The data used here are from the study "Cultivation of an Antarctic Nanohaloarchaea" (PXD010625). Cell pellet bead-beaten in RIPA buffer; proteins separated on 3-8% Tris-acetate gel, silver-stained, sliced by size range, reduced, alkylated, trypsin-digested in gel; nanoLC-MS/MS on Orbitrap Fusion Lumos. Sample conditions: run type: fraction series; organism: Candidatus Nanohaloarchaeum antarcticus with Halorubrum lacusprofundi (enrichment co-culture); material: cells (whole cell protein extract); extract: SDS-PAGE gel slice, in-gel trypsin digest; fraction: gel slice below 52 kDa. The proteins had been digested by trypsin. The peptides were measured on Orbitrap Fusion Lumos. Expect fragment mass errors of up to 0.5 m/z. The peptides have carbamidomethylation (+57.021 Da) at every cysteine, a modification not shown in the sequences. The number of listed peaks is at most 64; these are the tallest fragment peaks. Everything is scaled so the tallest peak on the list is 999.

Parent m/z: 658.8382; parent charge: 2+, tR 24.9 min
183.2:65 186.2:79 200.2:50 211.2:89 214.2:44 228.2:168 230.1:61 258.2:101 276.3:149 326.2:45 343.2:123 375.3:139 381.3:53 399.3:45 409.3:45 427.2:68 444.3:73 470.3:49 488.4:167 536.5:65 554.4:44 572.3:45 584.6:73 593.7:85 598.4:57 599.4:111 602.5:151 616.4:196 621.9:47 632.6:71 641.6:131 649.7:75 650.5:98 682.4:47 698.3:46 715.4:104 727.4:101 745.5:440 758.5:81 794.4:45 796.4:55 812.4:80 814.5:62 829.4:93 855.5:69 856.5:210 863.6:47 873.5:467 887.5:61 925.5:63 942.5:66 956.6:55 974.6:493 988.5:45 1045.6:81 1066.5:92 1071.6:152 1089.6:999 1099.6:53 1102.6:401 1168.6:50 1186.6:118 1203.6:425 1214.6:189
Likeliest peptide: LNDTQEQLVEK - 99%
Formula: C55H93N15O22 | Calculated monoisotopic mass: 1315.6620 Da | Precursor mass error: -0.1 ppm | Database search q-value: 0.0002 | Order taken from the database: E10-K11
Ion assignments: 200.2 a2 | 211.2 b2-NH3 | 228.2 b2 | 258.2 y2-H2O | 276.3 y2 | 326.2 b3-NH3 | 343.2 b3 | 375.3 y3 | 427.2 b4-NH3 | 444.3 b4 | 470.3 y4-H2O | 488.4 y4 | 554.4 b5-H2O | 572.3 b5 | 598.4 y5-H2O | 599.4 y5-NH3 | 602.5 y10(2+) | 616.4 y5 | 727.4 y6-H2O | 745.5 y6 | 812.4 b7-NH3 | 829.4 b7 | 855.5 y7-H2O | 856.5 y7-NH3 | 873.5 y7 | 925.5 b8-NH3 | 942.5 b8 | 956.6 y8-H2O | 974.6 y8 | 1071.6 y9-H2O | 1089.6 y9 | 1186.6 y10-NH3 | 1203.6 y10